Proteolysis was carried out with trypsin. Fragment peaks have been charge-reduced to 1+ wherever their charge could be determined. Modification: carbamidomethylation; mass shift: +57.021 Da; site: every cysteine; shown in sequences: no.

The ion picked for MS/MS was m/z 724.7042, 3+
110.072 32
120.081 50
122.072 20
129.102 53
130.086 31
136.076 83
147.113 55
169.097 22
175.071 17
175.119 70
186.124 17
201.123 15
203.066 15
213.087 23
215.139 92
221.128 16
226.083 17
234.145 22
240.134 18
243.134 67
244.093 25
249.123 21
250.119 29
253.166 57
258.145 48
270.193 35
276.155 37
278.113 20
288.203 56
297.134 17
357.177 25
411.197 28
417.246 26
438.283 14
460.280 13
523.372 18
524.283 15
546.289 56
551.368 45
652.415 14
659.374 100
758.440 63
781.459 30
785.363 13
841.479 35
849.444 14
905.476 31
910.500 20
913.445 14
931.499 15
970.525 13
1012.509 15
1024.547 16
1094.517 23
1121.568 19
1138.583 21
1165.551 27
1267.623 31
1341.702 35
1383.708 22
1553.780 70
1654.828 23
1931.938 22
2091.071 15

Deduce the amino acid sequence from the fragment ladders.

Precursor (3+) at m/z 724.7042: neutral mass 2171.091 Da.

Start at 19.018 (water plus a proton) and follow the y series from the C-terminus:
y1 175.119: +156.101 = R
y2 288.203: +113.084 = L/I
y3 417.246: +129.043 = E
y4 546.289: +129.043 = E
y5 659.374: +113.085 = L/I
y6 758.440: +99.066 = V
y7 905.476: +147.036 = M(+15.99)
From the final y ion to the full peptide (MH+): 1266.62 = a gap, left open

b series, read from the N-terminus, starting from a proton (1.007):
b2 270.193: +269.186 = possibly L/I + R (order not shown)
b4 438.283: +168.090 = possibly A + P (order not shown)
b5 551.368: +113.085 = L/I
b6 652.415: +101.047 = T
b7 781.459: +129.044 = E
b8 910.500: +129.041 = E
b9 1024.547: +114.047 = N
b10 1138.583: +114.036 = N
b11 1267.623: +129.040 = E

Sequence with mass gaps: (269.186 Da)(168.090 Da)LTEENNEM[Oxidation]VLEELR. Any L could be I.

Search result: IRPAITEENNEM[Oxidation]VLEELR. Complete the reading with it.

- IR: calculated 269.185, observed 269.186
- PA: calculated 168.090, observed 168.090
Total: 2171.089 Da calculated, 2171.091 Da from the precursor.

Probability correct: 99%
Matched peaks:
- 175.119: y1
- 253.166: b2-NH3
- 270.193: b2
- 288.203: y2
- 417.246: y3
- 438.283: b4
- 523.372: a5
- 546.289: y4
- 551.368: b5
- 652.415: b6
- 659.374: y5
- 758.440: y6
- 781.459: b7
- 841.479: y7-CH4SO
- 905.476: y7
- 910.500: b8
- 970.525: y8-CH4SO
- 1024.547: b9
- 1121.568: b10-NH3
- 1138.583: b10
- 1267.623: b11